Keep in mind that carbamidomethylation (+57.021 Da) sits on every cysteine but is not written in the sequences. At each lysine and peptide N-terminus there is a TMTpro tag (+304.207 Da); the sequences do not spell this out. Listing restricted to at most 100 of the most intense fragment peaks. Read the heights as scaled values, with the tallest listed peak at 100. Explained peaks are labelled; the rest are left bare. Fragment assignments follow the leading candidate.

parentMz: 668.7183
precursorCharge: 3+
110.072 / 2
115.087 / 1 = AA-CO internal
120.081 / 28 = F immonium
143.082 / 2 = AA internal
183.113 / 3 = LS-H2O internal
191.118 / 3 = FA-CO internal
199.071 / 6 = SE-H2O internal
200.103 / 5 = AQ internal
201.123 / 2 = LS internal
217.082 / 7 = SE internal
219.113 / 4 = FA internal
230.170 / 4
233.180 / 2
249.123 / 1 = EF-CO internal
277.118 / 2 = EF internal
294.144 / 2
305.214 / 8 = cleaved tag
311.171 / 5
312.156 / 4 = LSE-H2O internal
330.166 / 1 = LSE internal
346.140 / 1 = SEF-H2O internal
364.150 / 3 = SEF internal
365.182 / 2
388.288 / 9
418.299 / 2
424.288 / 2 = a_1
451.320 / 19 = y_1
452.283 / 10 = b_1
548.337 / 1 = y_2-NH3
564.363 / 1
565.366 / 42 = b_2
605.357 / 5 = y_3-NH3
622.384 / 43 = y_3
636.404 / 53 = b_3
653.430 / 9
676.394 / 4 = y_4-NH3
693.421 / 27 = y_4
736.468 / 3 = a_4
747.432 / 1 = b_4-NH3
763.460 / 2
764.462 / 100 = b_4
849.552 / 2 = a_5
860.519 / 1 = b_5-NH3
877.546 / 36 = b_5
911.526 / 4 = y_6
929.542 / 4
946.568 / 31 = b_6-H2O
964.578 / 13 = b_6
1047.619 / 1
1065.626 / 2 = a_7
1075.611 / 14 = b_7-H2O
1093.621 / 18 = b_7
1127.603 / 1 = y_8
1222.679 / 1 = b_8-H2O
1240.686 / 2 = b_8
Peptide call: FLAQLSEFAAGNK (99%)
Precursor error: -0.3 ppm
Matched intensity: 92%
Bond coverage: 11 of 12
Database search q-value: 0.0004
Order not shown by the fragments: G11-N12

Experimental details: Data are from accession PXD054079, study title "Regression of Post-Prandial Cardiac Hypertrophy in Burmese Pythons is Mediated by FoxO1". Biological source: Python bivittatus. Sample details: material: heart ventricle tissue; mixed: pooled feeding timepoints (TMT multiplex). Peptides were produced with trypsin as the protease. Spectra were acquired on Q Exactive HF-X. Fragments with a clear isotope pattern were recalculated as singly charged ions.